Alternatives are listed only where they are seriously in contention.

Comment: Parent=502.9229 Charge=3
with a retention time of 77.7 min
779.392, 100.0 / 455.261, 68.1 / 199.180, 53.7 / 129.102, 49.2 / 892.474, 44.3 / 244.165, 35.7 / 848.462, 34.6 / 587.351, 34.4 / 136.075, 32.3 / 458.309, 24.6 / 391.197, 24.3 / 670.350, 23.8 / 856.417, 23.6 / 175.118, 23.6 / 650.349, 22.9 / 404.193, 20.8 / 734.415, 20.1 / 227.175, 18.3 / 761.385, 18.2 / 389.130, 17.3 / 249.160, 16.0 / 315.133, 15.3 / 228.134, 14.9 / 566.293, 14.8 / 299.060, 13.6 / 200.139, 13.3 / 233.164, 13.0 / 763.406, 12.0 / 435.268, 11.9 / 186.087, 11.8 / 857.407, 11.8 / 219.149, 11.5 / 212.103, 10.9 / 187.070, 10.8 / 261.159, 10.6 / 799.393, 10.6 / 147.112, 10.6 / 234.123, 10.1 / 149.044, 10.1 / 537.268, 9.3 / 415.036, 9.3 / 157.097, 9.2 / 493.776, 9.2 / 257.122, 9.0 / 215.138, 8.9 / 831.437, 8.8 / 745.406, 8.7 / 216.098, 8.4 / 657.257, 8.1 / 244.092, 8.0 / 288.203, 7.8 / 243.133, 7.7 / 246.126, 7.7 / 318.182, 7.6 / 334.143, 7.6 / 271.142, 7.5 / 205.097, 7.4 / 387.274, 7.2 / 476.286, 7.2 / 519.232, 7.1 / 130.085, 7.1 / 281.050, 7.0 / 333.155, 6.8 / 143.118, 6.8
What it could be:
1. YLNIFGESQPNPK, 0.99
Modified residues: none | Molecular formula: C69H103N17O21 | Calculated mass: 1505.7514 Da | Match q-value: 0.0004 | Protein match: Electrogenic aspartate/glutamate antiporter SLC25A13, mitochondrial (SLC25A13, Q9UJS0) | Taxon: Homo sapiens | Order not shown by the fragments: Y1-N3, I4-F5, S8-Q9, P10-N11
Fragment ions:
mz,ion
129.10,y(1)-H2O+
130.09,y(1)-NH3+
136.08,imm. Y
147.11,y(1)+
228.13,y(4)++
244.17,y(2)+
249.16,a(2)+
318.18,internal IFG
391.20,b(3)+
455.26,y(4)+
566.29,y(5)-NH3+
670.35,y(6)+
799.39,y(7)+
856.42,y(8)+

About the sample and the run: Sample from Homo sapiens. Recorded for this sample: material: retinal pigment epithelium, organelle-enriched fraction; clinical group: no AMD (Minnesota Grading System stage 1). Proteins were digested with trypsin. Measurements were performed with Orbitrap Fusion Lumos as the instrument.